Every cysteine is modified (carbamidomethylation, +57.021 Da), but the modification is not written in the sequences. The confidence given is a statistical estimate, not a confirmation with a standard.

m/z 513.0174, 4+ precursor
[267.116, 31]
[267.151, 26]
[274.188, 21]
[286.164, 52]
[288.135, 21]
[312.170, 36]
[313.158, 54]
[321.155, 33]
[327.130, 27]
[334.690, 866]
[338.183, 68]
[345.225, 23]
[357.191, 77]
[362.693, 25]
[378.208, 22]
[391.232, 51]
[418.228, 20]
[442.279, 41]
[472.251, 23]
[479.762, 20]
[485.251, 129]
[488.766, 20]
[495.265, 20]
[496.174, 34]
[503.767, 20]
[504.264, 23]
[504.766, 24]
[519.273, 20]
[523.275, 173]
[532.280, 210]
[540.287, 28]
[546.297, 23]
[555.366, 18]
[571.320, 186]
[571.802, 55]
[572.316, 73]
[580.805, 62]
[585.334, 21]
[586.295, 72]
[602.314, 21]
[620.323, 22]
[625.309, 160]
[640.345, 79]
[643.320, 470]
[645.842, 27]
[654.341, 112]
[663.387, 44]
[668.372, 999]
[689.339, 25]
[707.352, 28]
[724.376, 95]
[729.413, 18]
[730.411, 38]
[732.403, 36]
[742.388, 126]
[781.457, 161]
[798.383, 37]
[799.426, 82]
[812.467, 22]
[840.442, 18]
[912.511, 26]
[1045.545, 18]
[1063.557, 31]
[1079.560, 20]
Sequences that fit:
#1 VEKPGHQVTSPFVGTFYR - 90%
Molecular formula: C95H141N25O26
Theoretical neutral mass: 2048.0480 Da
Explained intensity: 35%
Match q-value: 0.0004
Termini: one end was not made by the enzyme
Stretches of unproven order: V1-T9, Y17-R18
Peak annotations: {"y(2) +YR": 338.183, "y(3) +F": 485.251, "y(4) +T": 586.295, "y(5) +G": 643.320, "y(6) +V": 742.388, "b(9)(2+)": 488.766, "b(10) +S": 1063.557, "b(10)(2+)": 532.280, "b(11)(2+) +P": 580.805, "b(12)(2+) +F": 654.341, "y(2)-NH3": 321.155, "y(5)-H2O": 625.309, "y(5)-H2O(2+)": 313.158, "y(6)-H2O": 724.376, "y(6)-H2O(2+)": 362.693, "b(9)-H2O(2+)": 479.762, "b(10)-H2O": 1045.545, "b(10)-H2O(2+)": 523.275, "b(11)-H2O(2+)": 571.802}

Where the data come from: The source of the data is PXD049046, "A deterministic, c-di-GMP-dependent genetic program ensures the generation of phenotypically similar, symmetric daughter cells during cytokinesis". The sample material stems from Myxococcus xanthus. The sample: material: cells; treatment: biotin 100 µM and cephalexin 35 µg/ml; time: 4 h; medium: 1% CTT liquid medium; extract: streptavidin enrichment of biotinylated proteins, on-bead tryptic digest. The proteins were cleaved with trypsin. Acquired on Orbitrap Exploris 480 with HCD.